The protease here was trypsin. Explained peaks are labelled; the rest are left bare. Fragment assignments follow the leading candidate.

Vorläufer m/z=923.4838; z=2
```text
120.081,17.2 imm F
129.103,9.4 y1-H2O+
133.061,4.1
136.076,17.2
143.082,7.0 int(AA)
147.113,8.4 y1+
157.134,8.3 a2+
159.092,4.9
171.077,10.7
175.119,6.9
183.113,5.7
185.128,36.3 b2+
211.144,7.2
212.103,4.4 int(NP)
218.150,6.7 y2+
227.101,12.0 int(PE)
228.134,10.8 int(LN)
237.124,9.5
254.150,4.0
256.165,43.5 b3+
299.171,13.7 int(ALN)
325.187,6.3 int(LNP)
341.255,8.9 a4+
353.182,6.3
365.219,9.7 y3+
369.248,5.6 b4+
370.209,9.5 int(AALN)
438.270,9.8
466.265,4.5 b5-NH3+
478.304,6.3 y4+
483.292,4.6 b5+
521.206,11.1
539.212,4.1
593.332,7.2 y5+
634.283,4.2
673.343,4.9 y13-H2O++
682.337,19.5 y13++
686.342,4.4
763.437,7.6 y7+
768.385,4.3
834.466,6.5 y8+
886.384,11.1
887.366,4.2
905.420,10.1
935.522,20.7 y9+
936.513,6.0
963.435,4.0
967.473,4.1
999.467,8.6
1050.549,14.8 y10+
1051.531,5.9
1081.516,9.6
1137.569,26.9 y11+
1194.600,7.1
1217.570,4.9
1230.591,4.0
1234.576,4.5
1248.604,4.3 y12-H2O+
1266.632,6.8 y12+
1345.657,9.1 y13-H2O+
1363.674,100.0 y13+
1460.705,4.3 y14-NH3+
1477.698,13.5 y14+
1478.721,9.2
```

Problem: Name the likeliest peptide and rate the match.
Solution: LAALNPESN[+0.9840]TAGLDIFAK (very high, 99%)

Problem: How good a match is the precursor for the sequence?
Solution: The mass error is +0.6 ppm, as the calculated m/z is 923.4833.

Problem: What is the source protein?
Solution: Chloride intracellular channel protein 1 (CLIC1, O00299), residues 96 to 113.

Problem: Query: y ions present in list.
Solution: y1, y2, y3, y4, y5, y7, y8, y9, y10, y11, y12, y13 and y14.

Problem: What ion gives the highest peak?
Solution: The ion at m/z 1363.674 is y13+, corresponding to the last 13 residues (PESNTAGLDIFAK), charge 1+.